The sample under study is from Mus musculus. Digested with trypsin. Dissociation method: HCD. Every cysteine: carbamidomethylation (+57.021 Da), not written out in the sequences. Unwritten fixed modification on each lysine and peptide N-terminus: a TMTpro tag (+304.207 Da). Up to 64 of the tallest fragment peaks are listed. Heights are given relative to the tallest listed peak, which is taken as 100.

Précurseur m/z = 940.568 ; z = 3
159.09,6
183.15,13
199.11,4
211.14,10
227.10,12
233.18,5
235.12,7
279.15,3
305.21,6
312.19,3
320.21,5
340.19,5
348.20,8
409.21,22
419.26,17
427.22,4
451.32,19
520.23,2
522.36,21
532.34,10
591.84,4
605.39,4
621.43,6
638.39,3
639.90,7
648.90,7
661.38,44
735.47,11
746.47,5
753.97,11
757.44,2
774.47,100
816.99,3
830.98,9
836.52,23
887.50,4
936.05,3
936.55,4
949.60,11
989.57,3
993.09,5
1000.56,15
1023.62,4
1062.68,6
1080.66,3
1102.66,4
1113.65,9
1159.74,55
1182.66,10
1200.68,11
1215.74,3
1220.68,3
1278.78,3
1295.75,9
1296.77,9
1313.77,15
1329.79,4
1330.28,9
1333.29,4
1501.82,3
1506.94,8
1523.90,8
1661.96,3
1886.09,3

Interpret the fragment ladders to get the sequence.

Precursor (3+) at m/z 940.568: neutral mass 2818.682 Da.

In the y series, reading runs from the C-terminus and begins at water plus a proton (19.018):
y1 451.32: +432.30 = K(+304.21)
y2 522.36: +71.04 = A
y3 621.43: +99.07 = V
y4 735.47: +114.04 = N
y5 836.52: +101.05 = T
y6 949.60: +113.08 = L/I
y7 1062.68: +113.08 = L/I
y8 1159.74: +97.06 = P
y ion 1506.94: +347.20 = an unread stretch
Taking the last y ion from MH+ leaves 1312.75 = an unread stretch

The b series is read from the N-terminus and starts from a proton (1.007):
b1 419.26: +418.25 = N with the terminal +304.21
b2 532.34: +113.08 = L/I
b3 661.38: +129.04 = E
b4 774.47: +113.09 = L/I
b6 1000.56: +226.09 = tentatively E + P, order unknown
b7 1113.65: +113.09 = L/I
b8 1200.68: +87.03 = S
b9 1313.77: +113.09 = L/I
b11 1523.90: +210.13 = tentatively L/I + P, order unknown

Joining the ladders at b 1523.90 and y 1159.74: 137.06 = H

Sequence with mass gaps: NLEL[226.09 Da]LSL[210.13 Da]HPLLTNVAK. Each L may be isoleucine.

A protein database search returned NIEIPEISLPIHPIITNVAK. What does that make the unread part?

Gap 226.09 -> PE (226.095)
Gap 210.13 -> PI (210.137)
The whole peptide comes to 2818.682 Da, against 2818.682 measured.

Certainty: 0.99
Matched peaks:
y1 451.32
y2 522.36
y3 621.43
y4 735.47
y5 836.52
y6 949.60
y7 1062.68
y8 1159.74
y9²⁺ 648.90
y11 1506.94
y11²⁺ 753.97
y16²⁺ 1023.62
b1 419.26
b2 532.34
b3 661.38
b4 774.47
b6 1000.56
b7 1113.65
b8 1200.68
b9 1313.77
b11 1523.90
b12²⁺ 830.98
b14²⁺ 936.05
y9-H2O 1278.78
y9-H2O²⁺ 639.90
b4-NH3 757.44
b8-H2O 1182.66
b9-H2O 1295.75
a4 746.47
int IP-CO 183.15
int PE-CO 199.11
int IP 211.14
int PE 227.10
int HP 235.12
int EIP 340.19
int PIH 348.20
int PEIS 427.22
int PIITNV 638.39
whole tag 305.21
b14²⁺ isotope 936.55